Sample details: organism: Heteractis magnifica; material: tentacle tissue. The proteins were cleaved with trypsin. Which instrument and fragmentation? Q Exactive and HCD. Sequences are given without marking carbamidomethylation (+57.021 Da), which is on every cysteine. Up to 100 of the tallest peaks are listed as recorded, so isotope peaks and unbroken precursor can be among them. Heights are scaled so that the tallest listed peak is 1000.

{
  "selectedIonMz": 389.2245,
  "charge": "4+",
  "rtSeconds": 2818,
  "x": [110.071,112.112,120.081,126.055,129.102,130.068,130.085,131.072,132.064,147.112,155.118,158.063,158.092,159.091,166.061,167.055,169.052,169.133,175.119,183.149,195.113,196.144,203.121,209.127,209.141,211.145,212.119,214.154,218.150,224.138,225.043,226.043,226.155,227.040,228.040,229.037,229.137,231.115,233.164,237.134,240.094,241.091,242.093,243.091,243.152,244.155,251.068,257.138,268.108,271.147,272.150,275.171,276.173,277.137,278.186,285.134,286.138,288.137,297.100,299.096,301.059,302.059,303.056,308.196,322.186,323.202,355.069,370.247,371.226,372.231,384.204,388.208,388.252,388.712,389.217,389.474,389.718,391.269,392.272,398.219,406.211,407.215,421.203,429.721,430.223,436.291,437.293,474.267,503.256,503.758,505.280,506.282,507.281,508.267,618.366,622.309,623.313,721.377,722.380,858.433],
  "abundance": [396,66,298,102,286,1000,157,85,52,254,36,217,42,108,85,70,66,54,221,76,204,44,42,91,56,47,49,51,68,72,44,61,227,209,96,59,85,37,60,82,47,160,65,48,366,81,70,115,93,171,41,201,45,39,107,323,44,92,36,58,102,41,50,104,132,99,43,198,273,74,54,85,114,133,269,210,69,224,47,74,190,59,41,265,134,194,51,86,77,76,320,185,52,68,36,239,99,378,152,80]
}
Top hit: KLPPIFHVNWFR
Confidence in the match: 0.99
Alternative assignments: none
Cleavages seen: 8 of 11; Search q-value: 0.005; Observed mass: 1552.869 Da; Peptide ends: one end was not made by the enzyme
Ions assigned: y1+ = 175.12, y2+ = 322.19, y3+ = 508.27, y4+ = 622.31, y5+ = 721.38, y6+ = 858.43, y6++ = 429.72, y7++ = 503.26, b4+ = 436.29, y1-NH3+ = 158.09, int. LPP = 308.20, int. FHV = 384.20, int. IFH = 398.22, immonium H = 110.07, immonium F = 120.08, immonium W = 159.09, y6++ M+1 = 430.22, b4+ M+1 = 437.29, y7++ M+1 = 503.76, y4+ M+1 = 623.31, y5+ M+1 = 722.38